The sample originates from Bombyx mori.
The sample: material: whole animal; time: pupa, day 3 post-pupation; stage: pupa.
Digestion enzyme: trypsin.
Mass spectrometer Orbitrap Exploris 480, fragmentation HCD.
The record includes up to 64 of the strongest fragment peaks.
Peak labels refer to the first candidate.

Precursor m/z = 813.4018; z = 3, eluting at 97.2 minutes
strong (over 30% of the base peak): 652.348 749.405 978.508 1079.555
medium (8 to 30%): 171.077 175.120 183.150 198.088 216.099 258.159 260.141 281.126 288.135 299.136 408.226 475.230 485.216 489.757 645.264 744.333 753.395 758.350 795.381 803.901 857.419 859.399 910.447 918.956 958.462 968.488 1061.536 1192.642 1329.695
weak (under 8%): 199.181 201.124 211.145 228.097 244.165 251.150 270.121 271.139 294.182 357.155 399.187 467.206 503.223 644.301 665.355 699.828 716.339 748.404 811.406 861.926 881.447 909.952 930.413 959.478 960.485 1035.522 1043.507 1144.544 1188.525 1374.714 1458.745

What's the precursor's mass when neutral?
Subtract 1.00728 from the m/z and multiply the result by 3: 2437.184 Da.

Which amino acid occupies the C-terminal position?
Lysine (K)

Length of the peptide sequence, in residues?
It has 22 residues.

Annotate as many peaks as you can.
294.182 = y2+, 408.226 = y4+, 652.348 = y6+, 753.395 = y7+, 881.447 = y8+, 978.508 = y9+, 489.757 = y9++, 1079.555 = y10+, 1192.642 = y11+, 1329.695 = y12+, 665.355 = y12++, 1458.745 = y13+, 811.406 = y14++, 861.926 = y15++, 918.956 = y16++, 968.488 = y17++, 1061.536 = y18++, 216.099 = b3+, 503.223 = b5+, 716.339 = b7+, 909.952 = y16-H2O++, 910.447 = y16-NH3++, 959.478 = y17-H2O++, 198.088 = b3-H2O+, 299.136 = b4-H2O+, 485.216 = b5-H2O+, 475.230 = a5+, 251.150 = int HI, 260.141 = int TW-CO, 288.135 = int TW

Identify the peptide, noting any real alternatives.
AGSTWVNTYEHITPQTPFGGFK
Match probability: 0.99
Runners-up: -

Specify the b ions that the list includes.
b3, b5 and b7.

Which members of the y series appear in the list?
y2, y4, y6, y7, y8, y9, y10, y11, y12, y13, y14, y15, y16, y17 and y18.

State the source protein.
Aldehyde dehydrogenase domain-containing protein (A0A8R2M0F4), residues 435 to 456.

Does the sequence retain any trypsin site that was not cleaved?
No missed cleavages.